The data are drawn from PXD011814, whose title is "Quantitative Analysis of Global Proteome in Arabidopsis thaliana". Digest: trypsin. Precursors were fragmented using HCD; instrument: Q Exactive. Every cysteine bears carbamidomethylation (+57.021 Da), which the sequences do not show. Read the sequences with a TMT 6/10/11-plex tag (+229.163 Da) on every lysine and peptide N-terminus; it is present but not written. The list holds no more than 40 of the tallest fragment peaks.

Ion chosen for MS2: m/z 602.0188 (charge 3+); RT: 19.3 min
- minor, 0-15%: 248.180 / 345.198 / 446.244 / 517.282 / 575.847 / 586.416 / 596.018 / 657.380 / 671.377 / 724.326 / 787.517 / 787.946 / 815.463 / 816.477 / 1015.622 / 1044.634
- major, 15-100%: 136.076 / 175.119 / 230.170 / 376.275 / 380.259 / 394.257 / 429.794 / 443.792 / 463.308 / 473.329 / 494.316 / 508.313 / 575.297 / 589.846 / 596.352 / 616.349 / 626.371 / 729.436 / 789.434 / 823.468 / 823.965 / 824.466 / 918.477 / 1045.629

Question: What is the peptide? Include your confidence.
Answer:
- KAEVEYYSK (0.99)

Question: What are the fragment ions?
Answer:
immonium Y 136.08
cleaved tag 230.17
y1 376.28
b3 2+ 394.26
b4 2+ 443.79
y2 463.31
b5 2+ 508.31
b6 2+ 589.85
prec-H2O 3+ 596.02
prec-H2O 3+ 13C 596.35
y3 626.37
b7 2+ 671.38
y4 789.43
y5 918.48
b5 1015.62
Further peaks fit a co-eluting peptide: SEAVLPK (2+), giving b2 446.24, y2 473.33, b3 517.28, y3 586.42, b4 616.35, b5 729.44